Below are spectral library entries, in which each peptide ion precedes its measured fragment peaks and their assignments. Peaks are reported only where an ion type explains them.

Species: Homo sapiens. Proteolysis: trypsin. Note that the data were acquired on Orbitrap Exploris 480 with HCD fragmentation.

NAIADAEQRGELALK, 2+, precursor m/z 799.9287
- 129.103|47 "y1-H2O"
- 130.087|27 "y1-NH3"
- 147.113|68 "y1"
- 158.093|35 "a2"
- 186.087|94 "b2"
- 260.197|48 "y2"
- 299.173|71 "b3"
- 557.817|26 "y10++"
- 578.273|20 "b11++"
- 578.772|21 "b11++ isotope"
- 707.396|44 "y13++"
- 790.918|18 "p-H2O++"
- 791.424|47 "p-NH3++"
- 1114.624|41 "y10"
- 1155.540|27 "b11"
- 1229.659|27 "y11"
- 1300.681|100 "y12"
- 1339.658|34 "b13"
Estimated confidence: 99%

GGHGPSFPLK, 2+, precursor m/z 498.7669
- 110.071|100 "Imm-H"
- 120.081|51 "Imm-F"
- 129.102|56 "y1-H2O"
- 130.086|37 "y1-NH3"
- 147.113|67 "y1"
- 224.111|10 "a3"
- 234.097|23 "b3-H2O"
- 247.108|5 "b6++"
- 252.110|42 "b3"
- 260.196|17 "y2"
- 281.135|9 "a4"
- 309.131|25 "b4"
- 357.250|58 "y3"
- 360.166|13 "b8-H2O++"
- 369.172|18 "b8++"
- 441.745|53 "y8++"
- 489.756|24 "p-H2O++"
- 493.213|6 "b6"
- 504.319|13 "y4"
- 612.290|10 "a7"
- 622.272|24 "b7-H2O"
- 640.286|49 "b7"
- 688.403|26 "y6"
- 737.341|7 "b8"
- 745.422|72 "y7"
- 850.420|11 "b9"
Estimated confidence: 99%